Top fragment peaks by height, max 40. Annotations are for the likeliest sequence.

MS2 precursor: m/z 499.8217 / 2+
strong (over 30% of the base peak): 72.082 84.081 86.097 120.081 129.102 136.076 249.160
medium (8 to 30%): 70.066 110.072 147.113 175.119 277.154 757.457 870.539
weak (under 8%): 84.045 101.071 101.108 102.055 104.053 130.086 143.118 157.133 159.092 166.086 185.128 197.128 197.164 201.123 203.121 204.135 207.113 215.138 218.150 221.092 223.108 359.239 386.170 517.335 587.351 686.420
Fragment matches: 86.097 [immonium L/I]; 84.081 [immonium K-NH3]; 72.082 [immonium V]; 757.457 [y7]; 175.119 [y1]; 870.539 [y8]; 101.108 [a1]; 359.239 [y3]; 686.420 [y6]; 587.351 [y5]
Candidate: KLAVLDALR 0.99
Modified residues: none
Elemental formula: C45H83N13O12
Precursor mass error: +0.4 ppm
Intensity explained: 43%
Protein match: PilN (pilN, Q306N5)
Protein positions: 85-93
Species: Myxococcus xanthus
Residues the ladder does not order: L5-D6, A7-L8

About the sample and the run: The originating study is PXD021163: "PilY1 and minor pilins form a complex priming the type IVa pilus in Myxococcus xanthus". Species: Myxococcus xanthus DK 1622. Experimental condition: strain: DK1622 derivative. The enzyme used for digestion was trypsin. Spectra from Q Exactive.